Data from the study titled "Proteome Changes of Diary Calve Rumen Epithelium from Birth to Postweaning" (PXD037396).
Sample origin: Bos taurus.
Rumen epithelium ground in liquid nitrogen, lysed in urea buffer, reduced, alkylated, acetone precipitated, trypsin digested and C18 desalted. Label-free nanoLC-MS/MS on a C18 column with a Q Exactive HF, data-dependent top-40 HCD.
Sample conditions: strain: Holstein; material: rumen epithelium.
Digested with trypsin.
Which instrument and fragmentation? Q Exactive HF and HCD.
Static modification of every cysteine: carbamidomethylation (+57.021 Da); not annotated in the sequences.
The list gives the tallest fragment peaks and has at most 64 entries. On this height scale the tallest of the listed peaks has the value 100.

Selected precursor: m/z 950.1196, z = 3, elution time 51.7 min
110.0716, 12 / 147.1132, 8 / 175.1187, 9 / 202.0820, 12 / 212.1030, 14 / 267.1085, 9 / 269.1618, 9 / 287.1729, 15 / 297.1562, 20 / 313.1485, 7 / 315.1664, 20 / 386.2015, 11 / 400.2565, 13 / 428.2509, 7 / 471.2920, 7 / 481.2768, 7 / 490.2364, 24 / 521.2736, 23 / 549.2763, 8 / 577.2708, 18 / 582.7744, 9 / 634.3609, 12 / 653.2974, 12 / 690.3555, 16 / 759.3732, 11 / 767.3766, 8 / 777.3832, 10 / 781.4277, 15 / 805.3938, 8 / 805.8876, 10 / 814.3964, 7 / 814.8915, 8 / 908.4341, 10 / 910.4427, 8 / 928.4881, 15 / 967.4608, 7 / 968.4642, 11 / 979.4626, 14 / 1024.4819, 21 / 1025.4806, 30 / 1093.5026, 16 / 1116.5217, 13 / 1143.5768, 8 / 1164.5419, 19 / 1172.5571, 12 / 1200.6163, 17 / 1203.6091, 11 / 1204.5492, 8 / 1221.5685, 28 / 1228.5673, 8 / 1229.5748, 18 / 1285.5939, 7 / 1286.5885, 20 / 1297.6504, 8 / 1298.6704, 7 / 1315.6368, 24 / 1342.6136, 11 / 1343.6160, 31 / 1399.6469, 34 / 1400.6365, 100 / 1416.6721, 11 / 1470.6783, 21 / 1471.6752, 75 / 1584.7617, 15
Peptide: HEGPGVLSMANAGPNTN[Deamidated]GSQFFICTIK 98%
PTMs: deamidation on N17
Precursor error: +1.7 ppm
Share of listed intensity explained: 46%
Backbone bonds with an ion: 18 of 26
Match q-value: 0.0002
From protein: Peptidyl-prolyl cis-trans isomerase F, mitochondrial (PPIF, P30404)
Residues: 135-161
Species: Bos taurus
Observed mass: 2847.337 Da
Peak identities: 110.0716 = Imm-H, 147.1132 = y1, 212.1030 = int PN, 267.1085 = b2, 313.1485 = int PNT, 490.2364 = b10²⁺, 521.2736 = y4, 549.2763 = a6, 577.2708 = b6, 582.7744 = b12²⁺, 634.3609 = y5, 690.3555 = b7, 759.3732 = b8-H2O, 777.3832 = b8, 781.4277 = y6, 805.3938 = y14-H2O²⁺, 805.8876 = y14-NH3²⁺, 814.3964 = y14²⁺, 814.8915 = y14²⁺ 13C, 908.4341 = b9, 928.4881 = y7, 979.4626 = b10, 1093.5026 = b11, 1143.5768 = y9, 1164.5419 = b12, 1200.6163 = y10, 1204.5492 = b13-NH3, 1221.5685 = b13, 1286.5885 = b25-NH3²⁺, 1315.6368 = y11, 1342.6136 = b26-H2O²⁺, 1399.6469 = y12-NH3, 1416.6721 = y12